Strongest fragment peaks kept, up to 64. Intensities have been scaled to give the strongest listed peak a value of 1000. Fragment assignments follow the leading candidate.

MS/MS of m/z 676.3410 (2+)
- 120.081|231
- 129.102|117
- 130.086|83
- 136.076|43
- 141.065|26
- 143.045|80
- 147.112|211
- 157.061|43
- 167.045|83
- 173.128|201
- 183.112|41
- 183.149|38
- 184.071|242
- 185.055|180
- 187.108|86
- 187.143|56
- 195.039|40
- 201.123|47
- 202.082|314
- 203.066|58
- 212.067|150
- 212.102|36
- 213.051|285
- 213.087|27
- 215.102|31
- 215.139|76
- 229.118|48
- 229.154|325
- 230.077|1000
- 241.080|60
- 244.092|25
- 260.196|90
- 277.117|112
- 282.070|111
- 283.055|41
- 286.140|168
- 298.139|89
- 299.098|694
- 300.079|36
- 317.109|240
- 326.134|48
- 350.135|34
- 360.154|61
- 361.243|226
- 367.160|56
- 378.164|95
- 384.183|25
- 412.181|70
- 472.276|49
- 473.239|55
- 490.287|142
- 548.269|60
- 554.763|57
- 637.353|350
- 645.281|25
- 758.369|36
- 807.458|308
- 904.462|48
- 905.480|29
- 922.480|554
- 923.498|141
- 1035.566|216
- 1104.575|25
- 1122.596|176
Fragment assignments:
* 230.077 = b2
* 299.098 = b3-H2O
* 922.480 = y8
* 637.353 = y5
* 202.082 = a2
* 807.458 = y7
* 213.051 = b2-NH3
* 317.109 = b3
* 120.081 = imm F
* 361.243 = y3
* 1035.566 = y9
* 147.112 = y1
* 173.128 = internal SI-CO
* 185.055 = internal DS-H2O
* 1122.596 = y10
* 286.140 = internal IDG
* 212.067 = b2-H2O
* 490.287 = y4
* 129.102 = y1-H2O
* 277.117 = internal FE
* 378.164 = internal FET
* 260.196 = y2
* 130.086 = y1-NH3
* 215.139 = internal TL
* 412.181 = b4-H2O
* 360.154 = internal FET-H2O
* 203.066 = internal DS
* 187.143 = internal TL-CO
* 472.276 = y4-H2O
* 229.118 = internal ID
* 201.123 = internal SI
* 183.112 = internal SI-H2O
* 300.079 = b3-NH3
What it could be: {"NDSIDGIFETLK": "99%"}
Modifications: none
Chemical formula: C59H94N14O22
Monoisotopic mass: 1350.6667 Da
Error: +0.5 ppm
Matched intensity: 76%
Backbone bonds with an ion: 9 of 11
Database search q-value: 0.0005
Neutral mass: 1350.667 Da

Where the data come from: Sample origin: Saccharomycopsis capsularis. Sample conditions: strain: NRRL Y-17639; genotype: wild type; material: cells; medium: YPD agar; time: vegetative growth, 3 days. Digestion enzyme: trypsin. MS/MS acquired on Q Exactive. Peaks come from MaxQuant's processed lists, in which most multiply charged fragments are given as 1+.